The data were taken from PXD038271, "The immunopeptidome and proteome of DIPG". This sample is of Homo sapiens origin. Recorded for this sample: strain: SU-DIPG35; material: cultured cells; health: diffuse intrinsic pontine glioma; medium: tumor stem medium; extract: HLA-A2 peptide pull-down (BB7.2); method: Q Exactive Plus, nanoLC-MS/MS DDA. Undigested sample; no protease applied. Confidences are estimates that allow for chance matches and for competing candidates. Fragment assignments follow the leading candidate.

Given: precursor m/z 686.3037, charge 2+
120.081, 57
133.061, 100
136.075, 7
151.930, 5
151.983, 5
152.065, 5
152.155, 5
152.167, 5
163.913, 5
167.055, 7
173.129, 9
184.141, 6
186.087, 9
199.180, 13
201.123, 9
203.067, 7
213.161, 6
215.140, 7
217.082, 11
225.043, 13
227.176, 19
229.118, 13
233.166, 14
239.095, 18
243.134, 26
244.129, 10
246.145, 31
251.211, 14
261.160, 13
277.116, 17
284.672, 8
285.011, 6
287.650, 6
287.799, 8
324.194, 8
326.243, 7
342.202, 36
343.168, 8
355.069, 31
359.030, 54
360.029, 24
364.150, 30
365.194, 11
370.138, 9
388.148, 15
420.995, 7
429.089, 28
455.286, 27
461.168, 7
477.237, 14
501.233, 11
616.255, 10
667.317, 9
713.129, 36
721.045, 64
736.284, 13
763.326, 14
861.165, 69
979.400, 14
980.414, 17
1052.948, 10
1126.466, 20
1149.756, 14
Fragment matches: y1+ = 133.061, imm. F = 120.081, y2+ = 246.145, FSE internal = 364.150, b10+ = 1126.466, b4+ = 388.148, b9+ = 979.400, SEFL internal = 477.237, b7+ = 763.326, y2-NH3+ = 229.118, b5+ = 501.233, b6+ = 616.255, b4-H2O+ = 370.138, b2+ = 203.067
Leading candidate: SDGQLDFSEFLN (confidence 99%)
Modified residues: none; Precursor mass error: -4.5 ppm; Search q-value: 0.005; From protein: Protein S100-A11 (S100A11, P31949); Residues: 71-82; Protein's organism: Homo sapiens; Neutral mass: 1370.593 Da; Stretches of unproven order: S1-D2, G3-Q4, S8-E9